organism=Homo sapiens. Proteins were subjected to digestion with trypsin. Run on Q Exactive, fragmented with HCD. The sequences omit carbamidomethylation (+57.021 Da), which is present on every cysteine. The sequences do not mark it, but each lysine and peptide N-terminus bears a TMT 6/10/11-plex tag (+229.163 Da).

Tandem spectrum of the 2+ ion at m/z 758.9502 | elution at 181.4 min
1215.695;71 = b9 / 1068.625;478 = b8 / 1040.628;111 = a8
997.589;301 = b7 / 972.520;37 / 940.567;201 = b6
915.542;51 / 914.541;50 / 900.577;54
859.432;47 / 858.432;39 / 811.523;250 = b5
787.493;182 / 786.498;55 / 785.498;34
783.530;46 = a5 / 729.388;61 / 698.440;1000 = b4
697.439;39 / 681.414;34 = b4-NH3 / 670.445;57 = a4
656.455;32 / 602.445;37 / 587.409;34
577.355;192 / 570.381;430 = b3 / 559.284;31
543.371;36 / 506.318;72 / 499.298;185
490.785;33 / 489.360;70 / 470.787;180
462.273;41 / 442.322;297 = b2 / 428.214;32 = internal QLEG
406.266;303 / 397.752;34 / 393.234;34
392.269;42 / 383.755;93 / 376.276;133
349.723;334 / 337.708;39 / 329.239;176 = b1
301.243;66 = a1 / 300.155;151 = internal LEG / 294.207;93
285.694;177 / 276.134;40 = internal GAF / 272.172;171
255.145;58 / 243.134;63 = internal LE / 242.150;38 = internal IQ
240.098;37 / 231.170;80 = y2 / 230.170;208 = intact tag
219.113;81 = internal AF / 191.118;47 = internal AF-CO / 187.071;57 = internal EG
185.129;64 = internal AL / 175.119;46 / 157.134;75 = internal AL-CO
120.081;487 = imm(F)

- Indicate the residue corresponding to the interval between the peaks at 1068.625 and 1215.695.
  The interval measures 147.070 and matches phenylalanine (F), residue mass 147.068.

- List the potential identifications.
  VIQQLEGAFALV (confident, 99%)